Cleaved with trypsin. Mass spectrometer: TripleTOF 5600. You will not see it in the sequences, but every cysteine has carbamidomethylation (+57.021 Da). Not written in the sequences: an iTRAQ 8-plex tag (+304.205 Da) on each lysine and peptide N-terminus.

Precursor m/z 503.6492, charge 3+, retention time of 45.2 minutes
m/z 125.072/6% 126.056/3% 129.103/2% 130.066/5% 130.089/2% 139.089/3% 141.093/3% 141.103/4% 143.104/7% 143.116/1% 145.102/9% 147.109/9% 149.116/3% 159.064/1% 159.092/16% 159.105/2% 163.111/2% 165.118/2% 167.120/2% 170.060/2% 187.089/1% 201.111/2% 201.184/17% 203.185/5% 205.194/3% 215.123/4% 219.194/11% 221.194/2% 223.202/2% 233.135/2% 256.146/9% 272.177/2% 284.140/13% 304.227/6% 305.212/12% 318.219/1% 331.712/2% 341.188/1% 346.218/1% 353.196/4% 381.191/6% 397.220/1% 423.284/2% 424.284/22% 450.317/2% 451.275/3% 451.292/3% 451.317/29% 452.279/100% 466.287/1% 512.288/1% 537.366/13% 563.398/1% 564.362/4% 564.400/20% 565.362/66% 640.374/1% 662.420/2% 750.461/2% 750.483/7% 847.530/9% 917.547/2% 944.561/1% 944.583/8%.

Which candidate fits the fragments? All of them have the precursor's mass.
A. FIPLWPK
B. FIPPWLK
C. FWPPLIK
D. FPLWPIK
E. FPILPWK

Answer: B
Matched b and y fragment ions: 6 for A, 8 for B, 3 for C, 5 for D and 4 for E.

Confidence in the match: firm
Assigned peaks:
451.317 → y1
564.400 → y2
750.483 → y3
847.530 → y4
944.583 → y5
452.279 → b1
565.362 → b2
662.420 → b3
424.284 → a1
537.366 → a2
284.140 → int(PW)
381.191 → int(PPW)
397.220 → int(PWL)
159.092 → immonium W
305.212 → whole tag